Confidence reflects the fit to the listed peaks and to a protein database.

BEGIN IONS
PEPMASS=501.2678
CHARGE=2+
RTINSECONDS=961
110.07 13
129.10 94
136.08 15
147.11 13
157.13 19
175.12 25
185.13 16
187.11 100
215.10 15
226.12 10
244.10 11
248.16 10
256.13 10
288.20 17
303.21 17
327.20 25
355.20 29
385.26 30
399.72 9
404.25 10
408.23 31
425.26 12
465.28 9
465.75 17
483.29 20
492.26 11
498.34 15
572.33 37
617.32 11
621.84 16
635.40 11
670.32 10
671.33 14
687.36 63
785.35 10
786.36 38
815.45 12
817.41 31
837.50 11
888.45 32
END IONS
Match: IAEAEAELR
Certainty: firm
PTMs: none
Calculated mass: 1000.5189 Da
Intensity explained: 18%
Bonds covered: 5 of 8
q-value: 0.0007
Labelled peaks: y(1) at 175.12, y(2) at 288.20, y(5) at 617.32, y(7) at 817.41, y(8) at 888.45, b(2) at 185.13, a(2) at 157.13, parent-H2O^2+ at 492.26
Looks chimeric with: KMYGGQTTHLPLR, charge 3, m/z 501.27; its peaks: y(3) at 385.26, y(4) at 498.34, y(5) at 635.40, y(7) at 837.50

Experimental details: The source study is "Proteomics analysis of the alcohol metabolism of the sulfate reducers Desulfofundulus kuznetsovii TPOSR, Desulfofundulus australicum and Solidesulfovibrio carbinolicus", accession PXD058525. Sample conditions: material: cells; genotype: wild type; treatment: electron donor: methanol; dose: 20 mM; medium: sulfate basal medium with cobalt and vitamin B12; time: mid-exponential phase. Digested with trypsin. MS2 spectra: HCD, acquired on Orbitrap Exploris 480.